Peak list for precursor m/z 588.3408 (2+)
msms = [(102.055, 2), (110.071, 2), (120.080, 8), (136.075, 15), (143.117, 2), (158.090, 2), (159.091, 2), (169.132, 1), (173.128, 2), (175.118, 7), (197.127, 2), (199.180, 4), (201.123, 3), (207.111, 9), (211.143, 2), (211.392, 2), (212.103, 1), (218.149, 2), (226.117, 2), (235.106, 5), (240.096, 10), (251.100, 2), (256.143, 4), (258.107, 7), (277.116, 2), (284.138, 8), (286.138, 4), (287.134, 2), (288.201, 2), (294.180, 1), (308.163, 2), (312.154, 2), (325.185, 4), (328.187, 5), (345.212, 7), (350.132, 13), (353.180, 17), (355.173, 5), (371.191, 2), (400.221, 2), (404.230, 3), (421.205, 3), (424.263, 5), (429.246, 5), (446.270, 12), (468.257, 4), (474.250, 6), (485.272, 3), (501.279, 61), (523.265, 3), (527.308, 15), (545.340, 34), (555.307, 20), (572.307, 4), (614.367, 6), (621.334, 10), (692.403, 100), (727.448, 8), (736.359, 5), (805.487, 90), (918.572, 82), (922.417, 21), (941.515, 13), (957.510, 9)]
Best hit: EQLLFVTGLR
Certainty: high, 99%
PTMs: none
Elemental formula: C54H90N14O15
Intensity explained: 55%
Bond coverage: 7 of 9
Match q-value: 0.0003
Measured neutral mass: 1174.667 Da
Fragment ions:
175.118  y(1)
288.201  y(2)
446.270  y(4)
545.340  y(5)
692.403  y(6)
805.487  y(7)
918.572  y(8)
258.107  b(2)
371.191  b(3)
158.090  y(1)-NH3
429.246  y(4)-NH3
240.096  b(2)-H2O
353.180  b(3)-H2O
102.055  a(1)
173.128  internal VT-CO
201.123  internal VT
120.080  F immonium

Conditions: Source organism: Polytomella sp. SAG 198.80. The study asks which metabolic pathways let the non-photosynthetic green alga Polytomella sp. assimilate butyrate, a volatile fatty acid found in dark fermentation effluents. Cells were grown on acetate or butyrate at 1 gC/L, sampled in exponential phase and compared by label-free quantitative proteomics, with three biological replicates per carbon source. Sample conditions: strain: SAG 198.80; material: cells; medium: HAP medium with acetate (1 gC/L); time: exponential growth phase. Protease for the digest: trypsin. The spectra were recorded on Q Exactive HF.